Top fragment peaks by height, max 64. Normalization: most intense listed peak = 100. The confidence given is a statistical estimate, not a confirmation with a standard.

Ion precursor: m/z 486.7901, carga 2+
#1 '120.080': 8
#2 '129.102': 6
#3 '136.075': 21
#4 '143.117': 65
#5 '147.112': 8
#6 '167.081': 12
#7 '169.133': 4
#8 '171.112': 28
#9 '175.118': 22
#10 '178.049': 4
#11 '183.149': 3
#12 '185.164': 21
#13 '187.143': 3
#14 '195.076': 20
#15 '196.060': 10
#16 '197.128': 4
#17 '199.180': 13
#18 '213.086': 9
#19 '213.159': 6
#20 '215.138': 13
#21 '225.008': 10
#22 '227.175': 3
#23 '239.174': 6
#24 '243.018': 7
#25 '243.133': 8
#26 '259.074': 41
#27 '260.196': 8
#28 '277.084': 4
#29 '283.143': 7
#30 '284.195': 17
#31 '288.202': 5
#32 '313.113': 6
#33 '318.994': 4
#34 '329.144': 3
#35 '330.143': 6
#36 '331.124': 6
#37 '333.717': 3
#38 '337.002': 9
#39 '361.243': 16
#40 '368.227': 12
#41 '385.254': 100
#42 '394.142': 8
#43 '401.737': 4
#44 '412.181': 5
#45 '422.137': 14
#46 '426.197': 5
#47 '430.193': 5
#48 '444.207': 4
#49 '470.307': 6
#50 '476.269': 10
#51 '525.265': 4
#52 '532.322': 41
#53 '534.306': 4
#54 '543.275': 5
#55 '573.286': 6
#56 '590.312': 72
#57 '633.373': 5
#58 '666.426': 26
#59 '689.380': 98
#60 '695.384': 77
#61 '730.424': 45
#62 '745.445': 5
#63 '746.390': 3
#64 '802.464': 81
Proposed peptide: GLLVNDTLK
ID confidence: 99%
Other contenders: -
Molecular formula: C43H77N11O14
Matched intensity: 46%
Backbone bonds with an ion: 7 of 8
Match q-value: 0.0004
Fragment matches: 147.11 y1 | 260.20 y2 | 361.24 y3 | 476.27 y4 | 590.31 y5 | 689.38 y6 | 802.46 y7 | 401.74 y7 2+ | 171.11 b2 | 284.20 b3 | 129.10 y1-H2O | 573.29 y5-NH3 | 143.12 a2 | 185.16 int(LV-CO) | 187.14 int(TL-CO) | 197.13 int(TL-H2O) | 199.18 int(LL-CO) | 213.16 int(LV) | 215.14 int(TL) | 227.18 int(LL) | 313.11 int(NDT-H2O) | 329.14 int(VND) | 331.12 int(NDT) | 430.19 int(VNDT) | 444.21 int(NDTL)

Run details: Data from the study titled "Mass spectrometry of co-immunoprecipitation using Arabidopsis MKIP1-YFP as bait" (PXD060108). Organism(s): Arabidopsis thaliana. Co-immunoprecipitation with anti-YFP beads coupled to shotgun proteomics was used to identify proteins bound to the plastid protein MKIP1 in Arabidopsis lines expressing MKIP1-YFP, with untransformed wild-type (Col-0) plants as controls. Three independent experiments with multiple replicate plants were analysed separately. Sample conditions: strain: Col-0; extract: anti-YFP co-immunoprecipitate. Cleavage enzyme: trypsin. Data were collected on Q Exactive. Note that fragments of known charge are reported as if singly charged.